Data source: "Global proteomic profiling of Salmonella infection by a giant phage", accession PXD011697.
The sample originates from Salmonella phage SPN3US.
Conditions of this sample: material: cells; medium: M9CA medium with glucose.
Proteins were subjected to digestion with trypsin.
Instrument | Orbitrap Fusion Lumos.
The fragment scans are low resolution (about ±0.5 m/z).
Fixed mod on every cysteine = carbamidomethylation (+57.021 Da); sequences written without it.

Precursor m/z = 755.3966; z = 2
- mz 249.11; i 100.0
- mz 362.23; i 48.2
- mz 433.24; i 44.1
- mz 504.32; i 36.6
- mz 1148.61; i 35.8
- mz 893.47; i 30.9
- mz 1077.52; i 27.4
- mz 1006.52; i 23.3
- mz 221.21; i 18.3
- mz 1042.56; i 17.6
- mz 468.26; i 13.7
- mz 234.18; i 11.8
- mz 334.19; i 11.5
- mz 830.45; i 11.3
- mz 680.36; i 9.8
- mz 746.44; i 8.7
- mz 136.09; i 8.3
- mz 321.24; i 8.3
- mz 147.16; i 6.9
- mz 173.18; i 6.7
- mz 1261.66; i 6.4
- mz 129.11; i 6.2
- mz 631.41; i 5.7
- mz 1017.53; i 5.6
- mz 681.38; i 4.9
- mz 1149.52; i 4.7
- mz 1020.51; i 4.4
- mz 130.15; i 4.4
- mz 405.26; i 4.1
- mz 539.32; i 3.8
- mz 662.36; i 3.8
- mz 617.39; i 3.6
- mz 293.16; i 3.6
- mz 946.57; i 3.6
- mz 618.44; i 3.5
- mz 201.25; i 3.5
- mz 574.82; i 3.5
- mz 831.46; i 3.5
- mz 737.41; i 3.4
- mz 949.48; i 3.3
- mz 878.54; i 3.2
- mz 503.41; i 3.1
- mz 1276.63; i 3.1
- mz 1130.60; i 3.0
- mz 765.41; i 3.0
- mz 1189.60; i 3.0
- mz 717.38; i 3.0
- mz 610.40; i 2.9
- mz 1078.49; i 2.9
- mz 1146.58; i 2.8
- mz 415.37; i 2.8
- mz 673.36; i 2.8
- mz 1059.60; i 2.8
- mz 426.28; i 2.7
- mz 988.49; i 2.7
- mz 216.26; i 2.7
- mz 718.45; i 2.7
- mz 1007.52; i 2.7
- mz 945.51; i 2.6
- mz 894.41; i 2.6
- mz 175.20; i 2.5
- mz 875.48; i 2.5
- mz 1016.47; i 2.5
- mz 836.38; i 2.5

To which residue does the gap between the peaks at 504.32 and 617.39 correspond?
The residue mass of leucine or isoleucine (L/I) is 113.08, which matches the gap of 113.07.

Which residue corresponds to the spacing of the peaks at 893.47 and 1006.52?
The peaks are 113.05 apart, matching leucine or isoleucine (L/I) with residue mass 113.08.

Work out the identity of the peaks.
147.16  y1 +K
234.18  y2 +S
321.24  y3 +S
468.26  y4 +F
680.36  y6 +PD
836.38  y7 +R
893.47  y8 +G
1006.52  y9 +L
1077.52  y10 +A
539.32  y10 2+
1148.61  y11 +A
574.82  y11 2+
1261.66  y12 +I
631.41  y12 2+
249.11  b2 +(-17.03)-QH
362.23  b3 +I
433.24  b4 +A
504.32  b5 +A
617.39  b6 +L
830.45  b8 +GR
1042.56  b10 +PD
1189.60  b11 +F
1276.63  b12 +S
129.11  y1-H2O
662.36  y6-H2O
875.48  y8-H2O
988.49  y9-H2O
1059.60  y10-H2O
1130.60  y11-H2O
415.37  b4-H2O
221.21  a2
334.19  a3
405.26  a4
746.44  prec-H2O 2+
681.38  y6 M+1
831.46  b8 M+1
894.41  y8 M+1
1007.52  y9 M+1
1078.49  y10 M+1
1149.52  y11 M+1

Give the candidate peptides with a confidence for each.
(-17.03)-QHIAALGRPDFSSK
ID confidence: 99%
Other contenders: nothing close

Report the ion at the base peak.
The identity of the m/z 249.11 peak is b2: the first 2 residues (QH), charge 1+.

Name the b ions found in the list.
b2, b3, b4, b5, b6, b8, b10, b11 and b12.

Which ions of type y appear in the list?
y1, y2, y3, y4, y6, y7, y8, y9, y10, y11 and y12.